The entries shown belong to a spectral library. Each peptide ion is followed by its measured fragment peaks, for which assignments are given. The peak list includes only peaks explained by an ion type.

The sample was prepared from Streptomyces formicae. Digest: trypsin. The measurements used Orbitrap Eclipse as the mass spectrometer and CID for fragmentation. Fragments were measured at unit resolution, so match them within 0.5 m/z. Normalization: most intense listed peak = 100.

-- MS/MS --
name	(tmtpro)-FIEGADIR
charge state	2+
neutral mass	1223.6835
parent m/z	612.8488
peak_mz      int %        assignment
--------------------------------------
1050.66      2            b7
938.45       6            b6 13C
937.51       100          b6
694.48       7            b3
603.86       7            p-H2O(2+)
565.38       3            b2
531.30       5            y5
452.25       3            b1
288.20       51           y2
271.14       3            y2-NH3
175.12       1            y1
Probability correct: 99%

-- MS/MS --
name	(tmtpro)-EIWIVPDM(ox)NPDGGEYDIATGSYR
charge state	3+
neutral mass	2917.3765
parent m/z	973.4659
peak_mz      int %        assignment
--------------------------------------
1973.82      5            y18
1614.74      2            y15
1501.64      8            y14 13C
1500.66      9            y14
1418.72      5            b9
1291.09      3            b21(2+)
1288.63      4            y12
1231.59      3            y11
1133.22      3            b17(2+)
1046.46      6            y9 13C
1045.52      7            y9
1037.37      12           y19(2+)
987.90       28           y18(2+)
946.57       75           b5 13C
945.61       100          b5
939.15       31           y17(2+)
882.37       5            y8
847.53       13           b4 13C
846.54       22           b4
767.48       5            y7
750.79       6            y14(2+)
734.27       3            b3 13C
733.40       6            b3
654.30       19           y6
584.05       2            y5 13C
583.22       12           y5
547.36       3            b2
482.18       10           y4
434.24       2            b1
425.17       2            y3
Probability correct: 99%

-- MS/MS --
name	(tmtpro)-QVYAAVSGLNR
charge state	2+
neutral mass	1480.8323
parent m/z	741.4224
peak_mz      int %        assignment
--------------------------------------
1307.80      18           b10
1193.70      17           b9
1081.58      5            b8 13C
1080.56      8            b8
1050.61      18           y10 13C
1049.60      83           y10
1023.53      22           b7
951.47       8            y9 13C
950.51       100          y9
937.50       11           b6 13C
936.49       55           b6
837.53       46           b5
766.45       33           b4
732.38       51           p-H2O(2+)
716.47       16           y7
695.37       41           b3
645.37       17           y6
546.29       40           y5
532.40       73           b2
504.38       16           a2
459.18       8            y4
433.31       58           b1
Probability correct: 99%

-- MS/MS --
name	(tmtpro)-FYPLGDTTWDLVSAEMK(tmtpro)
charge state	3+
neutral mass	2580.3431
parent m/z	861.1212
peak_mz      int %        assignment
--------------------------------------
1199.62      12           b8
1066.52      39           b16(2+)
1000.96      60           b15(2+)
998.55       9            b6 13C
997.56       11           b6
969.51       12           a6
900.46       24           b13(2+)
882.45       28           b5
870.47       25           y5 13C
869.43       37           y5
852.50       19           y5-NH3
825.49       23           b4
807.36       52           b11(2+)
783.44       22           y4 13C
782.54       39           y4
750.89       23           b10(2+)
711.42       68           y3
693.35       14           b9(2+) or y3-H2O
684.33       14           a3 or b9-H2O(2+)
616.41       18           b2 13C
615.35       43           b2
591.44       12           b8-H2O(2+)
583.38       26           y2 13C
582.43       79           y2
451.33       100          y1
Probability correct: 99%